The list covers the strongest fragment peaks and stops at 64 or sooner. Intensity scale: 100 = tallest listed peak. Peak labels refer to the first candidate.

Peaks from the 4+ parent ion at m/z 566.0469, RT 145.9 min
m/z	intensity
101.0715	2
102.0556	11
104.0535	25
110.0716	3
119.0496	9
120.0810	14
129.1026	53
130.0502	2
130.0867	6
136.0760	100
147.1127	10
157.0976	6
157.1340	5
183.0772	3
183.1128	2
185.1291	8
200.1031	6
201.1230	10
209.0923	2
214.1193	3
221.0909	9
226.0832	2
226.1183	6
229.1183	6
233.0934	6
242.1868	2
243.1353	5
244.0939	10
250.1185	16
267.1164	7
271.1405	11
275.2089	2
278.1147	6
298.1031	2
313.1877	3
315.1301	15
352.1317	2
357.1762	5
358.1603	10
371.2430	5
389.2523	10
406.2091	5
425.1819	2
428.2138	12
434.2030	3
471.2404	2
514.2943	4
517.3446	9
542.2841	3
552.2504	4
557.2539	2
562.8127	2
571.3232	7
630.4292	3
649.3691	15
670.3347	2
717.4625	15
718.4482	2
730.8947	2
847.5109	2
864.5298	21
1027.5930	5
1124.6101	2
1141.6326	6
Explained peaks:
147.1127: y1 +K
275.2089: y2 +K
389.2523: y3 +N
517.3446: y4 +K
630.4292: y5 +I
717.4625: y6 +S
864.5298: y7 +F
1027.5930: y8 +Y
514.2943: y8 2+
1141.6326: y9 +N
571.3232: y9 2+
649.3691: y11 2+ +GV
730.8947: y12 2+ +Y
185.1291: b2 +IA
313.1877: b3 +Q
428.2138: b4 +D
670.3347: b6 +LE
129.1026: y1-H2O
130.0867: y1-NH3
371.2430: y3-H2O
847.5109: y7-NH3
1124.6101: y9-NH3
562.8127: y9-NH3 2+
157.1340: a2
157.0976: int. GV
183.1128: int. SI-H2O
200.1031: int. AQ
201.1230: int. SI
214.1193: int. VN
221.0909: int. YG
229.1183: int. DL
242.1868: int. IK
243.1353: int. LE
244.0939: int. QD
250.1185: int. NY-CO
271.1405: int. GVN
278.1147: int. NY
315.1301: int. AQD
352.1317: int. MYG
357.1762: int. QDL
358.1603: int. DLE
425.1819: int. NYF
434.2030: int. YGVN
101.0715: immonium Q
102.0556: immonium E
104.0535: immonium M
120.0810: immonium F
136.0760: immonium Y
Best match: IAQDLEMYGVNYFSIKNKK (firm, 99%)
Chemical formula: C103H161N25O30S | Mass error: +1.0 ppm | Explained intensity: 89% | Bond coverage: 15 of 18 | From protein: Moesin (MSN, P26038) | Protein's organism: Homo sapiens | Measured neutral mass: 2260.158 Da

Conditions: Origin (species): Homo sapiens. Recorded for this sample: material: peripheral blood mononuclear cells; treatment: untreated control; extract: cytoplasmic proteins; method: LC-MS/MS, Q Exactive. Enzyme: trypsin. Tandem mass spectra were obtained by HCD.